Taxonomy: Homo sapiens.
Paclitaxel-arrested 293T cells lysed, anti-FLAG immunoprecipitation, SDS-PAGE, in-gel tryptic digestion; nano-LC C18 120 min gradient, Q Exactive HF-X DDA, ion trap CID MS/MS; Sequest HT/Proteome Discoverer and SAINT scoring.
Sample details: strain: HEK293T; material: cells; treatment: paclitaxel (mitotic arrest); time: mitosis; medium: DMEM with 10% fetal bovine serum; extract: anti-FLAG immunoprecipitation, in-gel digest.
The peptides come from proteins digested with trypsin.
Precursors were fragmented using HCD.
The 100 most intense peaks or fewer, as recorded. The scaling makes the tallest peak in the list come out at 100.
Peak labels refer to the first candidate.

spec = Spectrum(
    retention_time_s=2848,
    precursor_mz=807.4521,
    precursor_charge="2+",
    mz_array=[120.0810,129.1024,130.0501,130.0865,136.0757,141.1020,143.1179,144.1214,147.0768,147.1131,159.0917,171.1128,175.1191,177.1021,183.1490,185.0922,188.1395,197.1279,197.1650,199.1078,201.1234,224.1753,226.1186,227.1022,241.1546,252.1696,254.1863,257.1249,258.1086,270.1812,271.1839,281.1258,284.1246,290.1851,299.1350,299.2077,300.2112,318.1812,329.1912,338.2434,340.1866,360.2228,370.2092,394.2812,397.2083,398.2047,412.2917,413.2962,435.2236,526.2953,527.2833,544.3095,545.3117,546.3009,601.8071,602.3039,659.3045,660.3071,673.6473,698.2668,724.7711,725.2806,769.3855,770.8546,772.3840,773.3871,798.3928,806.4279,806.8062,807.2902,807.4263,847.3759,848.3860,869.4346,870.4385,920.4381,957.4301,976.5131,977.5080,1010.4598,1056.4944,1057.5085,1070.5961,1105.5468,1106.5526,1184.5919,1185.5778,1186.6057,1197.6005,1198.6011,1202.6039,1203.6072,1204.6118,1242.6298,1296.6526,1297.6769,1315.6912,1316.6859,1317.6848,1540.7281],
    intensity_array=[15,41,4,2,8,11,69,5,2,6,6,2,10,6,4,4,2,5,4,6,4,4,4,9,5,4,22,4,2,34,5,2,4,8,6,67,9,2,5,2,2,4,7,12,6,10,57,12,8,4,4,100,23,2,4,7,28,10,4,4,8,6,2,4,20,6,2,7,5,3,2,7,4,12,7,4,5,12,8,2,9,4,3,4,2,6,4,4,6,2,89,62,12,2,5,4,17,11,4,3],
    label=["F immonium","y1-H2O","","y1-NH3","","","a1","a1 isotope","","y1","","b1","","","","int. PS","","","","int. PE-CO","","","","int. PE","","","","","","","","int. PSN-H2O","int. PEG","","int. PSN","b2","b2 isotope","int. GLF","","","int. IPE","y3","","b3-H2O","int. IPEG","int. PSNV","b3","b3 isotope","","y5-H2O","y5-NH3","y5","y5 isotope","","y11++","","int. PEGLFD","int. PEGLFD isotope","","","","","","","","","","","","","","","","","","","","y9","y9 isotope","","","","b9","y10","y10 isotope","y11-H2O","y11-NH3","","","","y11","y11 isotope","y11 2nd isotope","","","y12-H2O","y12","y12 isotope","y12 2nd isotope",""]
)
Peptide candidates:
#1 [+57.0215]-LKIPEGLFDPSNVK | 85%
Mass error: +4.5 ppm
Share of listed intensity explained: 70%
Bonds covered: 8 of 13
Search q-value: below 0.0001
From protein: Actin-like protein 6A (ACTL6A, O96019)
Position in protein: 302-315
Order not shown by the fragments: G6-D9, P10-S11, N12-V13